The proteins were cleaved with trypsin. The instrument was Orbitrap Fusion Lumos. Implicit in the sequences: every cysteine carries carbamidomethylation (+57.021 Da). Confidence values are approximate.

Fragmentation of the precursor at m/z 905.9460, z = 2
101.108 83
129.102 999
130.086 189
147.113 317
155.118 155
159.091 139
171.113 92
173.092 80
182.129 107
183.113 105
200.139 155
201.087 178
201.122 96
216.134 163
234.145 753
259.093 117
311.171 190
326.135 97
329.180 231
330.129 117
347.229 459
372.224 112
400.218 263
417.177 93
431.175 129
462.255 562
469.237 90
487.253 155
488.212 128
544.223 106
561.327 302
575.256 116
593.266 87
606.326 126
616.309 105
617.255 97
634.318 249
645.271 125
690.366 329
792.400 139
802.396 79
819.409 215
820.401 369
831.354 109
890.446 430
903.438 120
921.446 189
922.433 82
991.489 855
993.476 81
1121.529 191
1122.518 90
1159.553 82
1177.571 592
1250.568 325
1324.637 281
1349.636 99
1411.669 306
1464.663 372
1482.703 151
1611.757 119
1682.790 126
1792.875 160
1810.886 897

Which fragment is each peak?
147.113 -> y1, 234.145 -> y2, 347.229 -> y3, 462.255 -> y4, 561.327 -> y5, 690.366 -> y6, 819.409 -> y7, 890.446 -> y8, 991.489 -> y9, 1177.571 -> y10, 1324.637 -> y11, 1411.669 -> y12, 1482.703 -> y13, 1611.757 -> y14, 1682.790 -> y15, 200.139 -> b2, 329.180 -> b3, 400.218 -> b4, 487.253 -> b5, 634.318 -> b6, 820.401 -> b7, 921.446 -> b8, 1121.529 -> b10, 1250.568 -> b11, 1349.636 -> b12, 1464.663 -> b13, 129.102 -> y1-H2O, 130.086 -> y1-NH3, 216.134 -> y2-H2O, 1159.553 -> y10-H2O, 182.129 -> b2-H2O, 183.113 -> b2-NH3, 311.171 -> b3-H2O, 469.237 -> b5-H2O, 616.309 -> b6-H2O, 903.438 -> b8-H2O, 101.108 -> a1, 372.224 -> a4, 606.326 -> a6, 792.400 -> a7, 1810.886 -> parent, 173.092 -> internal TA, 201.087 -> internal AE, 201.122 -> internal LS, 259.093 -> internal EE, 330.129 -> internal AEE, 431.175 -> internal TAEE, 488.212 -> internal WTAE, 159.091 -> W immonium

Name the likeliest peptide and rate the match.
KAEASFWTAEEVDLSK
Confidence in the match: almost certain

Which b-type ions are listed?
b2, b3, b4, b5, b6, b7, b8, b10, b11, b12 and b13.